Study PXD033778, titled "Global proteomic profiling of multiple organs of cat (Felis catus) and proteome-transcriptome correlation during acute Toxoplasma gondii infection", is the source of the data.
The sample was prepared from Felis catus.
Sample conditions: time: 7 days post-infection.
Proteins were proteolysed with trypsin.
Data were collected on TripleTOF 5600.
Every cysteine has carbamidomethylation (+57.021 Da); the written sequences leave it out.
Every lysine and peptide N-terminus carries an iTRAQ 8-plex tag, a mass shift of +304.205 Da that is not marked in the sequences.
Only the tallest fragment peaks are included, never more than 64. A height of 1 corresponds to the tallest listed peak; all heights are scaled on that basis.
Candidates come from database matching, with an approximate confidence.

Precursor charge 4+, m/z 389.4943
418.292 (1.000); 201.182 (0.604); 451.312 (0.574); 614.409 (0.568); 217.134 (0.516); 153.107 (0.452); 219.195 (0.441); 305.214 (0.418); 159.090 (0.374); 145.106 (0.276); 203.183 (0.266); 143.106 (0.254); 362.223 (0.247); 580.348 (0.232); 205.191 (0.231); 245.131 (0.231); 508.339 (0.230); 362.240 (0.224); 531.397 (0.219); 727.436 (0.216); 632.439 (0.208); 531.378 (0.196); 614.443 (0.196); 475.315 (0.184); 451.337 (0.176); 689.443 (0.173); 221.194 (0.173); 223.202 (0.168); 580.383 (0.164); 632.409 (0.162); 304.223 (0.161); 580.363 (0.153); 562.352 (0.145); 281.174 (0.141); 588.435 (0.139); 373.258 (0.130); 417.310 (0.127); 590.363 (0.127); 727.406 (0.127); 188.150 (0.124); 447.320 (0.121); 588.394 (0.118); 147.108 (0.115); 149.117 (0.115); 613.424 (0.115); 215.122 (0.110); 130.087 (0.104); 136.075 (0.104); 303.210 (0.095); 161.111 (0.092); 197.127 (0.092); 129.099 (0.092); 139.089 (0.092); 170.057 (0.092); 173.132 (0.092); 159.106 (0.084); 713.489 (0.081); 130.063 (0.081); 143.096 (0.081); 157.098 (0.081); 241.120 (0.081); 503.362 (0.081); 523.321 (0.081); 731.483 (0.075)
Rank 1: LLTVPFEK (confident, 99%)
Mods: only the fixed ones
Calculated monoisotopic mass: 1553.9642 Da
Cleavages seen: 7 of 7
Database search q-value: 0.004
Precursor neutral mass: 1553.948 Da
Identified fragments: {"tag ion": 305.214, "b1": 418.292, "y1": 451.312, "b2": 531.378, "y2-H2O": 562.352, "y2": 580.363, "b3-H2O": 614.409, "b3": 632.439, "b4-H2O": 713.489, "y3": 727.436, "b4": 731.483}